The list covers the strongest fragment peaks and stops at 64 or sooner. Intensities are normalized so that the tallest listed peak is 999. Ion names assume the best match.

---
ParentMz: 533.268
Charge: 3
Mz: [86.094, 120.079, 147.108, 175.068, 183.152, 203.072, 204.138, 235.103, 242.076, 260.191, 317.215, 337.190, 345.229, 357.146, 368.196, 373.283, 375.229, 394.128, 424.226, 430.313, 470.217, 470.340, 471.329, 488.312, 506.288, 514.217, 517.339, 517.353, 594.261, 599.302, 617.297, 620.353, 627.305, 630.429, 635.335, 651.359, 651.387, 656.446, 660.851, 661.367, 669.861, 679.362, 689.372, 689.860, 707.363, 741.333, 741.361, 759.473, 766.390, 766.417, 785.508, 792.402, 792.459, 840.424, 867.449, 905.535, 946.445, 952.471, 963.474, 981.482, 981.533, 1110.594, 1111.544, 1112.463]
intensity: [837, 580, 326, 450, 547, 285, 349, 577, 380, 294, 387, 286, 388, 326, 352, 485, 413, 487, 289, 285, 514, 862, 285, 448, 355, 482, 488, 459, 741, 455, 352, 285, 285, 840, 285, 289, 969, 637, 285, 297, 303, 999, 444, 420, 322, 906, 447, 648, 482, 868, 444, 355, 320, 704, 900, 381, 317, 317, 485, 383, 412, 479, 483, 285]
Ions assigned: 86.094 -> immonium L/I, 120.079 -> immonium F, 175.068 -> a(2), 242.076 -> b(3)-H2O, 357.146 -> b(4), 373.283 -> y(3), 394.128 -> int. DYD, 470.217 -> b(5), 488.312 -> y(4), 617.297 -> b(6), 651.359 -> y(5), 660.851 -> y(11)-H2O²⁺, 669.861 -> y(11)²⁺, 689.860 -> y(12)-NH3²⁺, 766.390 -> y(6), 867.449 -> y(7), 963.474 -> y(8)-H2O, 981.482 -> y(8), 1111.544 -> y(9)-NH3
Peptide matches:
  DSGPLFNTDYDILK: 99%
Formula: C72H108N16O25
Calculated monoisotopic mass: 1596.7672 Da
Bonds covered: 9 of 13
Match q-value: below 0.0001
Protein: DNA polymerase delta subunit 3 (POLD3, Q15054)
Position in protein: 110-123
Taxon: Homo sapiens
Stretches of unproven order: D1-G3, I12-K14

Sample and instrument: organism=Homo sapiens. The protease used was trypsin. Instrument | TripleTOF 5600.